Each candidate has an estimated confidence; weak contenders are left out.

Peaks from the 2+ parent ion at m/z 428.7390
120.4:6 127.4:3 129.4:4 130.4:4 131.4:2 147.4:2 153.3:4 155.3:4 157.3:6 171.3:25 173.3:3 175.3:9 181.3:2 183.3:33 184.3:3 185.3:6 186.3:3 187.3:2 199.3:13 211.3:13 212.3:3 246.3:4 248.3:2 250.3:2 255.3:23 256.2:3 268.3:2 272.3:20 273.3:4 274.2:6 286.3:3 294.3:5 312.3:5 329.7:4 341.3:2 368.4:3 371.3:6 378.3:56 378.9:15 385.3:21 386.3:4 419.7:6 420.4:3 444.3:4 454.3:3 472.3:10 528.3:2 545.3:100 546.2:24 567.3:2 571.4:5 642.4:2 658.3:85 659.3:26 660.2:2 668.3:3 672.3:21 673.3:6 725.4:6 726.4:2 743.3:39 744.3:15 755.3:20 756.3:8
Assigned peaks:
175.3 → y1
272.3 → y2
385.3 → y3
545.3 → y4
658.3 → y5
755.3 → y6
378.3 → y6++
199.3 → b2
312.3 → b3
472.3 → b4
255.3 → y2-NH3
368.4 → y3-NH3
528.3 → y4-NH3
181.3 → b2-H2O
294.3 → b3-H2O
454.3 → b4-H2O
567.3 → b5-H2O
171.3 → a2
386.3 → y3 iso1
546.2 → y4 iso1
659.3 → y5 iso1
756.3 → y6 iso1
Assignment: TPLC[+57.0215]LPR
How sure: 0.98
Modifications: carbamidomethylation on C4
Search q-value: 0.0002
Order not shown by the fragments: none

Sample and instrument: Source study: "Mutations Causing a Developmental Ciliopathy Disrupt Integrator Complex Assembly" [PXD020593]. Organisms in this study: Drosophila melanogaster and Homo sapiens. Digestion protease: trypsin. Note that the instrument was Orbitrap Fusion. Fragment masses are of low resolution, good to about 0.5 m/z.